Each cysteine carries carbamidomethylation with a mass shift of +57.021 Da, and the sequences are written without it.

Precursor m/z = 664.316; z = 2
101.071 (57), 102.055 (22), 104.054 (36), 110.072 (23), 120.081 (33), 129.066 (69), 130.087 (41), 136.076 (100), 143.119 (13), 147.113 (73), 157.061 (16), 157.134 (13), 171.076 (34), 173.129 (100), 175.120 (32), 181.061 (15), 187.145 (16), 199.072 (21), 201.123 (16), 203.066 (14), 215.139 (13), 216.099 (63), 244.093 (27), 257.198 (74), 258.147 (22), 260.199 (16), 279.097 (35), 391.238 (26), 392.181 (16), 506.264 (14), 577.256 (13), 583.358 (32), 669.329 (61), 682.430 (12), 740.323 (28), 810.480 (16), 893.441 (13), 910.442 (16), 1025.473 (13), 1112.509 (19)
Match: TNSDQLYDMLK
ID confidence: almost certain
Mods: none
Molecular formula: C56H90N14O21S
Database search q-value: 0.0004
Measured neutral mass: 1326.617 Da
Order not fixed by the main ion series: T1-N2, S3-L6
Interpreted peaks:
147.113 y1
260.199 y2
391.238 y3
506.264 y4
669.329 y5
216.099 b2
130.087 y1-NH3
893.441 y7-NH3
199.072 b2-NH3
392.181 LYD internal
101.071 Q immonium
104.054 M immonium
136.076 Y immonium

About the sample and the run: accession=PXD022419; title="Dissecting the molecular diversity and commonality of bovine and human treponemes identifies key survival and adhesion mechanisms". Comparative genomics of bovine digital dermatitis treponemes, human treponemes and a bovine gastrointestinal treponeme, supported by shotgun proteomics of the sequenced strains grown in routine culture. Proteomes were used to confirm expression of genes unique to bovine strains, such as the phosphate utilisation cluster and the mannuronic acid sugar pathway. Peptides were generated by digestion with trypsin. The instrument was Q Exactive.